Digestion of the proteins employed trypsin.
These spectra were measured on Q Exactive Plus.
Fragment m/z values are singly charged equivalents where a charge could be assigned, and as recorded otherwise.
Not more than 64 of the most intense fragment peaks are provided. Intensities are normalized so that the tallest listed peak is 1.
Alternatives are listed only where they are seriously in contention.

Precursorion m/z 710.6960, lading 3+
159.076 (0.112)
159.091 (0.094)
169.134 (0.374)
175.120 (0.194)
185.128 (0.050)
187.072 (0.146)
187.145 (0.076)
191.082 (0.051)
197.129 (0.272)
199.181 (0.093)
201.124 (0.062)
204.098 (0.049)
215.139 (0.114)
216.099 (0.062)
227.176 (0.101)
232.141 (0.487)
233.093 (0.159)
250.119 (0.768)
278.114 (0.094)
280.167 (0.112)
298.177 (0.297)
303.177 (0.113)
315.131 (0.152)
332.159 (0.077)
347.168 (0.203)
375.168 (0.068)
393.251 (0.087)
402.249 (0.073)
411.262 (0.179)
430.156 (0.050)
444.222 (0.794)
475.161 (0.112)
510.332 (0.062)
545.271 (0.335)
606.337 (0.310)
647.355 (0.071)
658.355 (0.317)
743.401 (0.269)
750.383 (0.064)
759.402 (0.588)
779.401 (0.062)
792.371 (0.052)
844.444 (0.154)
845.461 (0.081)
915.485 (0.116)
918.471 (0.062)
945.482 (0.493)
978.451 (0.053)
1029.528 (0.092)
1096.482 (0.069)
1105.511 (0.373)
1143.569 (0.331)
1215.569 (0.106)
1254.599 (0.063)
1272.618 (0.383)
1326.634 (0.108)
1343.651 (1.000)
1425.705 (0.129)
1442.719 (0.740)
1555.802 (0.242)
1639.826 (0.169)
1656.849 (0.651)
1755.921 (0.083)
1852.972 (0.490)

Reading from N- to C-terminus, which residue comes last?
Arginine, R.

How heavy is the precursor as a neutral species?
2129.066 Da [(m/z − 1.00728) × 3].

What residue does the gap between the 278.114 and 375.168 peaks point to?
The gap comes to 97.054. The residue that fits is proline (P), residue mass 97.053.

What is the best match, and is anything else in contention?
NYPVTLVAENNATHGFVAGR
Match confidence: 99%

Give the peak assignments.
ion	m/z
y1	175.120
y2	232.141
y3	303.177
y4	402.249
y6	606.337
y7	743.401
y8	844.444
y9	915.485
y10	1029.528
y11	1143.569
y12	1272.618
y13	1343.651
y14	1442.719
y15	1555.802
y16	1656.849
y17	1755.921
y18	1852.972
b2	278.114
b3	375.168
y12-18	1254.599
y13-17	1326.634
y16-17	1639.826
y18-17^2+	918.471
a2	250.119
internal-PV-28	169.134
internal-TL-28	187.145
internal-PV	197.129
internal-VT	201.124
internal-TL	215.139
internal-PVT-18	280.167
internal-PVT	298.177
internal-AEN	315.131
internal-PVTL	411.262
internal-PVTLV	510.332

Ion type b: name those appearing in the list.
b2 and b3.

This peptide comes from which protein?
NADH oxidoreductase (hcr, A0A7H8UJT0), residues 162 to 181.

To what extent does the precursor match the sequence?
We calculate m/z 710.6957, so the error is +0.4 ppm.

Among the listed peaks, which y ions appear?
y1, y2, y3, y4, y6, y7, y8, y9, y10, y11, y12, y13, y14, y15, y16, y17 and y18.